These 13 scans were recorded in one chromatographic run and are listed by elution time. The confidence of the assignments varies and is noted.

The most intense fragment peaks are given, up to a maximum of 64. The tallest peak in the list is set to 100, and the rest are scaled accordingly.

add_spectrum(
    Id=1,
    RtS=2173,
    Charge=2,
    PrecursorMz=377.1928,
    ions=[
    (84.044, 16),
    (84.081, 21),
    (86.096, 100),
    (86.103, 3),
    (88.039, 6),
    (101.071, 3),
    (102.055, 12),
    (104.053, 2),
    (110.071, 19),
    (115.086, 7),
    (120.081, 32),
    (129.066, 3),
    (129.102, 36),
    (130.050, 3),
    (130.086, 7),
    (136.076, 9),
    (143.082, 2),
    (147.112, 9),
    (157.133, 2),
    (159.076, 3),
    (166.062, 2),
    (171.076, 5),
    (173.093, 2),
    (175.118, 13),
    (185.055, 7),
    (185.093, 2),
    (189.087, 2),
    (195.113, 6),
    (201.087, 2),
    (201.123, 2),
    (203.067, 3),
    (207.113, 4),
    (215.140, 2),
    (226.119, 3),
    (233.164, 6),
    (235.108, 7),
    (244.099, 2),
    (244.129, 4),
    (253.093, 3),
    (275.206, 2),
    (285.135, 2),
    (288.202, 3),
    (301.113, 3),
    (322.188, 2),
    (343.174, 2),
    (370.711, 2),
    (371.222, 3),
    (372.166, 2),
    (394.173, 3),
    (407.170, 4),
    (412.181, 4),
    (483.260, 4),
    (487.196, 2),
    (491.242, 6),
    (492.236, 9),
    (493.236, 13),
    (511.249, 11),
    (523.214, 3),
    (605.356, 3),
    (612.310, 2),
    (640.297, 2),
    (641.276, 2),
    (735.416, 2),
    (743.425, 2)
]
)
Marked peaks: no assignments
Putative IDs: unknown

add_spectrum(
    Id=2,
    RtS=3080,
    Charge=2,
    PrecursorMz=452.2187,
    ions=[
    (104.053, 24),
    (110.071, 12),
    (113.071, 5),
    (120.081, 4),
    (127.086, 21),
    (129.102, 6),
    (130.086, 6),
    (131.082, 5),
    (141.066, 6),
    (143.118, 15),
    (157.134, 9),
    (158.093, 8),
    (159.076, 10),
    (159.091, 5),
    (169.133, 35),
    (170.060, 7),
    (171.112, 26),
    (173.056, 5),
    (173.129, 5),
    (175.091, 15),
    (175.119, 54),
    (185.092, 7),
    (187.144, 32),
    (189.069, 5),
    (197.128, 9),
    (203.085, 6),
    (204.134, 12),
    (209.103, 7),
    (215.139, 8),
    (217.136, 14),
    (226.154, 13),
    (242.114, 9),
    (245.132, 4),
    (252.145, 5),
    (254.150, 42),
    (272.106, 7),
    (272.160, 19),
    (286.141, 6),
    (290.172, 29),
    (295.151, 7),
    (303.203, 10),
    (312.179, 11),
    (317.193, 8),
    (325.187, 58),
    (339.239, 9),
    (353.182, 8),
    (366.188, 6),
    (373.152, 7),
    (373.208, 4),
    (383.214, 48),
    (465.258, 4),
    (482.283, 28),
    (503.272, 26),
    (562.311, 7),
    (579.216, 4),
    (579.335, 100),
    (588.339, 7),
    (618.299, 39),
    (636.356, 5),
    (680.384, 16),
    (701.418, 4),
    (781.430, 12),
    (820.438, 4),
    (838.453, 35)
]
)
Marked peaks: y1 (175.119); y3 (317.193); y4 (503.272); y5 (618.299); b2 (173.056); b3 (286.141); y1-NH3 (158.093); immonium W (159.091)
Putative IDs:
  DGIDWAAR (fairly confident)
PTMs: none; Molecular formula: C39H58N12O13; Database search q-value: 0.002; Organism: Cupriavidus metallidurans

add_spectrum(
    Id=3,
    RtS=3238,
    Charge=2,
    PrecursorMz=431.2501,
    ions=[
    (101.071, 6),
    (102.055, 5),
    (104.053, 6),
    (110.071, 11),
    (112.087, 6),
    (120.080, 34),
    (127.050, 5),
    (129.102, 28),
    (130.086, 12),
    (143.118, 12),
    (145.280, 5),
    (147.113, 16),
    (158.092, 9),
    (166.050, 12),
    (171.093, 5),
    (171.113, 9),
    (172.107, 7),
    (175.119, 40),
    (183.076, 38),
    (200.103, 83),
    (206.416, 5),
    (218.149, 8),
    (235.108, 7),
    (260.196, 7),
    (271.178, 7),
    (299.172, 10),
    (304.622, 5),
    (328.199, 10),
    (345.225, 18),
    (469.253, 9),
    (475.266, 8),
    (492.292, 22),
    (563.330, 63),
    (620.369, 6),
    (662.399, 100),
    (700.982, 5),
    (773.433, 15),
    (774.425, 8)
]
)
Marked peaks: y1 (175.119); y3 (345.225); y4 (492.292); y5 (563.330); y6 (662.399); b2 (200.103); b3 (299.172); y1-NH3 (158.092); y3-NH3 (328.199); y4-NH3 (475.266); y7-NH3 (773.433); b2-NH3 (183.076); a2 (172.107); a3 (271.178); int. VA-CO (143.118); int. VA (171.113); immonium Q (101.071); immonium R-NH3 (112.087); immonium F (120.080)
Putative IDs:
  AQVAFGLR (fairly confident)
PTMs: none; Molecular formula: C39H64N12O10; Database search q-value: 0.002; Organism: Cupriavidus metallidurans

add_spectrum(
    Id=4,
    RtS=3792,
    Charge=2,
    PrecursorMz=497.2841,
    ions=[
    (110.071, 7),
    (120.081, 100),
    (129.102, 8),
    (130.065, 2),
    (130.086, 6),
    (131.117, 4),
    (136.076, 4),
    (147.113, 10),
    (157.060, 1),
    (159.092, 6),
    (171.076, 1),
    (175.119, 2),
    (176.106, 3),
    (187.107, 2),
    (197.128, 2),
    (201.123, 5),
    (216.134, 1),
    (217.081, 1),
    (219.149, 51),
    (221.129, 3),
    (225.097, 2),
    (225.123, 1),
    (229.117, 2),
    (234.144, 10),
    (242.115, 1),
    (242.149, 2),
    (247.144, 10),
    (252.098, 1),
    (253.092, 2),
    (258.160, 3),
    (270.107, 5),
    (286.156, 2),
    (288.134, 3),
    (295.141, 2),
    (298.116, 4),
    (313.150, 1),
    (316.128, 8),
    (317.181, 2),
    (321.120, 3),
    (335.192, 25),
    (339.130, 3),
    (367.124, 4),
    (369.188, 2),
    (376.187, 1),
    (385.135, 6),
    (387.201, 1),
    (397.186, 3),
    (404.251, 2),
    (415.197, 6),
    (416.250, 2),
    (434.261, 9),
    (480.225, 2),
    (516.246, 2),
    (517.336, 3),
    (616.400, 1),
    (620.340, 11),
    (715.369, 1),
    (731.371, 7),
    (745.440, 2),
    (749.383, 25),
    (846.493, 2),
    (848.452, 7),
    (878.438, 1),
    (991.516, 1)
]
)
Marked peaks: y1 (147.113); y4 (404.251); y5 (517.336); y6 (616.400); y7 (745.440); y8 (846.493); y1-H2O (129.102); y1-NH3 (130.086); a2 (221.129); immonium F (120.081)
Putative IDs:
  FTEVIGSIK (leaning)
Probably co-isolated: FVEWVTSK (2+), giving y2 (234.144); b2 (247.144); y3 (335.192); b3 (376.187); y4 (434.261); y5 (620.340); y6 (749.383); y7 (848.452)

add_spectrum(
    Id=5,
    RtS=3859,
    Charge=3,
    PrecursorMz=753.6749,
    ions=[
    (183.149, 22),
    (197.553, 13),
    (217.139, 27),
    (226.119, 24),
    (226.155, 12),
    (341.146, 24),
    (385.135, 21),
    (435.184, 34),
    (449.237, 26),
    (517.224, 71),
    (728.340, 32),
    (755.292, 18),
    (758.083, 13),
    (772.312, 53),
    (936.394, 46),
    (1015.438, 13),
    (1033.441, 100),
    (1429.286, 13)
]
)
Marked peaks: y5 (449.237); y10 (936.394); y11 (1033.441); y11²⁺ (517.224); y11-H2O (1015.438); a2 (217.139); int. PQ (226.119); int. PQD (341.146); int. PGDD (385.135)
Putative IDs:
  MLPQDTNTDPLPGDDAESASGK (tentative)

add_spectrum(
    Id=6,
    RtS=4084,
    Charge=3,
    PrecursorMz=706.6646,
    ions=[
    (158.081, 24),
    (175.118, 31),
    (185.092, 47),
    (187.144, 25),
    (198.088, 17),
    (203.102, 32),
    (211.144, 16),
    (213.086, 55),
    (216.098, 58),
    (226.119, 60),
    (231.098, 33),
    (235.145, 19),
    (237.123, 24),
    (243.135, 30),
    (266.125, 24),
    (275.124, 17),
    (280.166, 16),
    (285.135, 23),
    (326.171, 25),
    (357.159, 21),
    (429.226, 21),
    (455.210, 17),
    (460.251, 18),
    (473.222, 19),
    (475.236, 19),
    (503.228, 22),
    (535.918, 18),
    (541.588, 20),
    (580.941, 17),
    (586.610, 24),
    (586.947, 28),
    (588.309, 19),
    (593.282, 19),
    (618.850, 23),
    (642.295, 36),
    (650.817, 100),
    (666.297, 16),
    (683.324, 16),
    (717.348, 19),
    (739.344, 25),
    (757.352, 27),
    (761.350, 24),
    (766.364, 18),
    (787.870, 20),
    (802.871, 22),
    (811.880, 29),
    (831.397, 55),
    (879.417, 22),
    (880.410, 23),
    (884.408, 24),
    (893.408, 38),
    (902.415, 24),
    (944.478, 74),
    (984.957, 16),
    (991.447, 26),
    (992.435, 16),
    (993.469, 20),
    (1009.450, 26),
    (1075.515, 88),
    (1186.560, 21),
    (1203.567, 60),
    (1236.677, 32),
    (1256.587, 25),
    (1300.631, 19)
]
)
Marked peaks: no assignments
Putative IDs: unknown
Part of the spectrum fits: IPQMLNEQGLDR (2+), giving y1 (175.118); b2 (211.144); y4 (460.251); y5 (588.309); y6 (717.348); y7 (831.397); y8 (944.478); y9 (1075.515); y11 (1300.631)

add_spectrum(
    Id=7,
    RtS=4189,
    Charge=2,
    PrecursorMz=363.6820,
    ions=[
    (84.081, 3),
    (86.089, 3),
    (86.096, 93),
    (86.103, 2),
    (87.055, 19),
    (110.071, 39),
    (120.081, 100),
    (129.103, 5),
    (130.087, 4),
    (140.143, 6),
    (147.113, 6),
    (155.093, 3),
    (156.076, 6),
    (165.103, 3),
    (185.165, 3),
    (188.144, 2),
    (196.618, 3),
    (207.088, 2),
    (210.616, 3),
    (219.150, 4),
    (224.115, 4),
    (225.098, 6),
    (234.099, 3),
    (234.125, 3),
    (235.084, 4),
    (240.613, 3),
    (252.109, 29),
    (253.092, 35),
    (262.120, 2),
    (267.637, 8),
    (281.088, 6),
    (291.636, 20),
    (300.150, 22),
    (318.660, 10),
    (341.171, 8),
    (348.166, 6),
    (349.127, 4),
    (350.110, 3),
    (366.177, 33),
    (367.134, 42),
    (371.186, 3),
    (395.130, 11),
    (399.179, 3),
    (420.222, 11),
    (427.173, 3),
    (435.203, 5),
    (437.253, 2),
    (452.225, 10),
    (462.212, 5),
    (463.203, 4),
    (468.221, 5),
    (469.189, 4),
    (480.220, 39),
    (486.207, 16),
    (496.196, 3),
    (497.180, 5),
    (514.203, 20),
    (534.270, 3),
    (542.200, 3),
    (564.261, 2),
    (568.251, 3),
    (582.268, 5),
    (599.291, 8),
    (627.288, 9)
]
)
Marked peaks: no assignments
Putative IDs: unknown

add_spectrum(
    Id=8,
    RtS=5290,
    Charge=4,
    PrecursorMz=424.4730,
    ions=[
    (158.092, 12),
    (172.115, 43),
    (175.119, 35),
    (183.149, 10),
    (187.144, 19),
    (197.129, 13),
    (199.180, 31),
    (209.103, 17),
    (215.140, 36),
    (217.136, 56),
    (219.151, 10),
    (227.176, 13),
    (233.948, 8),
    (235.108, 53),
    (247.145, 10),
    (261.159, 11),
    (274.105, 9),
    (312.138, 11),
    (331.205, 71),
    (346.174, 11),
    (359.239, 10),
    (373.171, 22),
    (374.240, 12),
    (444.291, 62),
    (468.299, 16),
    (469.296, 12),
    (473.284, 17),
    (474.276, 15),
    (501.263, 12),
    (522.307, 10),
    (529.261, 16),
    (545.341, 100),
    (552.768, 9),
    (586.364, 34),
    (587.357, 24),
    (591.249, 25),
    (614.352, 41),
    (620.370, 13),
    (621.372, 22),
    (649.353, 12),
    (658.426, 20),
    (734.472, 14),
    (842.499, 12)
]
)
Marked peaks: no assignments
Putative IDs: unknown

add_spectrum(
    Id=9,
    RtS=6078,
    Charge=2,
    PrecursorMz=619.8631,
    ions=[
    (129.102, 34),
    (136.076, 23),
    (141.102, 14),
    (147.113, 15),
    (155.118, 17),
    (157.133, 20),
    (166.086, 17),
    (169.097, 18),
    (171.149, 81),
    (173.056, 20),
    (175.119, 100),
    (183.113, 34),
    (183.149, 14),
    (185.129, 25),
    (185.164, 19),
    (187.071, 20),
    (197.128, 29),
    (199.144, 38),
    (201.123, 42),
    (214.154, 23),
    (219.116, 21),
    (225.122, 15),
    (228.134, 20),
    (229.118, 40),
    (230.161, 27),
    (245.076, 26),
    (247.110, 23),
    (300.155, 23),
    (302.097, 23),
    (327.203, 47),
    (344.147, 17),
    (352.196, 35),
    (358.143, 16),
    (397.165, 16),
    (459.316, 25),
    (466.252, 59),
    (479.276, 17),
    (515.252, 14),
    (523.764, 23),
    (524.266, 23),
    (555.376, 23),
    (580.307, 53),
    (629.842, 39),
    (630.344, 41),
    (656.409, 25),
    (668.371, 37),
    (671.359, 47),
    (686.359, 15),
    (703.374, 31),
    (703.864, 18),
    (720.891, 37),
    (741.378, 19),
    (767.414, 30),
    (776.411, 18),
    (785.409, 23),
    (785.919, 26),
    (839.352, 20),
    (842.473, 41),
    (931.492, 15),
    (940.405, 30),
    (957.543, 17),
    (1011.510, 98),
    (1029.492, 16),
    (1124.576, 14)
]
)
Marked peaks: no assignments
Putative IDs: unidentified

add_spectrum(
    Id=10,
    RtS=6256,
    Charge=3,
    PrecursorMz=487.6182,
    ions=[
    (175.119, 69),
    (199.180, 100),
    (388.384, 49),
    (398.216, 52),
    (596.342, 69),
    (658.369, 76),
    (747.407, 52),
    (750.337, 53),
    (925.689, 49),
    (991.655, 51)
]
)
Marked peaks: y1 (175.119); y6 (658.369); y7²⁺ (398.216); y11²⁺ (596.342)
Putative IDs:
  VGIPSVIHAALMPR (fairly confident)
PTMs: none; Molecular formula: C66H113N19O16S; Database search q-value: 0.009; Organism: Cupriavidus metallidurans

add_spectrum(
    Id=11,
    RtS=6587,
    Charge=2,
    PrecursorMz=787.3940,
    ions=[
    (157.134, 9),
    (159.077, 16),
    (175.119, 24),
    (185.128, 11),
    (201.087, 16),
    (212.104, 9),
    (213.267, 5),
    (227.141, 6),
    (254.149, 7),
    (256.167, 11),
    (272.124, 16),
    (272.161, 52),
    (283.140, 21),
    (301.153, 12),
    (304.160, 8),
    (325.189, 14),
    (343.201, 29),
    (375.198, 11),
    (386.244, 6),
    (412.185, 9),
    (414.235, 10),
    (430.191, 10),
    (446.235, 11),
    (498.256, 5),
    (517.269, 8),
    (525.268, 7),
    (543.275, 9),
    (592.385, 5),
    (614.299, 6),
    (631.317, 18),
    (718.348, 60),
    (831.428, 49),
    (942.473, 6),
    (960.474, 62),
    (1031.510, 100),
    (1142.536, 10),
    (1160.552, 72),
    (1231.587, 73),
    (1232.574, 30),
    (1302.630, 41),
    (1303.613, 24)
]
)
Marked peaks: no assignments
Putative IDs: no confident match

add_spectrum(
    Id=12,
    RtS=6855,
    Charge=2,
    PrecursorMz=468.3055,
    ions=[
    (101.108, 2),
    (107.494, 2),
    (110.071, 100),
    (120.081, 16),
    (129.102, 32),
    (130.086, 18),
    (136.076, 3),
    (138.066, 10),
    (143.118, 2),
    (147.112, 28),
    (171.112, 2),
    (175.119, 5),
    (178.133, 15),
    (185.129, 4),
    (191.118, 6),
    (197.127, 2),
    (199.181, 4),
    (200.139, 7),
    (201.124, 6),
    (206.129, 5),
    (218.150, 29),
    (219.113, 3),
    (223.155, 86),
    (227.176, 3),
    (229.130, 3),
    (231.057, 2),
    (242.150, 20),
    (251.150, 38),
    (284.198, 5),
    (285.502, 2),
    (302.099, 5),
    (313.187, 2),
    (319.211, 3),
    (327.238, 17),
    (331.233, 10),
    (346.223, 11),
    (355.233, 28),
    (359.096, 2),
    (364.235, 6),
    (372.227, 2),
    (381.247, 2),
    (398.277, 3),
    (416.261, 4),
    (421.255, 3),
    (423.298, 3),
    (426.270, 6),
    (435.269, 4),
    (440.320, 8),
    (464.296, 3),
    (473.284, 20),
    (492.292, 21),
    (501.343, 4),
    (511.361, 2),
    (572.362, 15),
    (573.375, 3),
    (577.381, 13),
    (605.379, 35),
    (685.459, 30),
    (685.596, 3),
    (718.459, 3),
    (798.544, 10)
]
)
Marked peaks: no assignments
Putative IDs: no reliable match

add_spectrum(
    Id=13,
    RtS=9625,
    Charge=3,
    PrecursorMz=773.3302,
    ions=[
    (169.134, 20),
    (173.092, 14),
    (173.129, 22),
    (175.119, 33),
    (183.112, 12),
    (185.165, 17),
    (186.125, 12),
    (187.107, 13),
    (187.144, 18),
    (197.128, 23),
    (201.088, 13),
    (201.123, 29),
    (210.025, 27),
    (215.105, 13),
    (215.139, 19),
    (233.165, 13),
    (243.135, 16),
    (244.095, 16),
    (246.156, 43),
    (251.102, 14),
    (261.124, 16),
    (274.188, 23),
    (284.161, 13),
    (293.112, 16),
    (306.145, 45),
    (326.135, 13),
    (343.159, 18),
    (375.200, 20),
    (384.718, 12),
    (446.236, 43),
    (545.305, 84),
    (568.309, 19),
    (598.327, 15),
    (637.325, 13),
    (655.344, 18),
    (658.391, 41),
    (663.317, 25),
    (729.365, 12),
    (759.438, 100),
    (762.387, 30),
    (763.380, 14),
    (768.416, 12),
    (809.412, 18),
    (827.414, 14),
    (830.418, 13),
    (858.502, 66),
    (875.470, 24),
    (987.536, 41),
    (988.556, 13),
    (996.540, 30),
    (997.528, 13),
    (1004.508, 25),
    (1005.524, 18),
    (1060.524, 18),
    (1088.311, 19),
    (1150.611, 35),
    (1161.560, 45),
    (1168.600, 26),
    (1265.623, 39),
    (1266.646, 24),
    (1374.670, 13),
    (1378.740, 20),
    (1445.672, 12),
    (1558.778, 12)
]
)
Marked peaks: no assignments
Putative IDs: no confident match
Part of the spectrum fits: TAPVSGVQSLLDYEVTLVAEAR (3+), giving b2 (173.092); y1 (175.119); y2 (246.156); y3 (375.200); y4 (446.236); y5 (545.305); y6 (658.391); y7 (759.438); y8 (858.502); y10 (1150.611)

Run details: This one is from Cupriavidus metallidurans CH34. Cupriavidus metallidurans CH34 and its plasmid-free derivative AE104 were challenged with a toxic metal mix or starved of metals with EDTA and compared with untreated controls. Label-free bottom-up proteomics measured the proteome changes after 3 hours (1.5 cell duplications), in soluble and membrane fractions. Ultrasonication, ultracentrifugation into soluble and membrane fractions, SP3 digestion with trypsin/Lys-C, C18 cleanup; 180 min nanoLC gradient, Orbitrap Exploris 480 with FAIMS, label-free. Sample conditions: medium: Tris-buffered mineral salt medium with sodium gluconate. For digestion, trypsin was used. Fragmentation was carried out by HCD, with Orbitrap Exploris 480 as the instrument.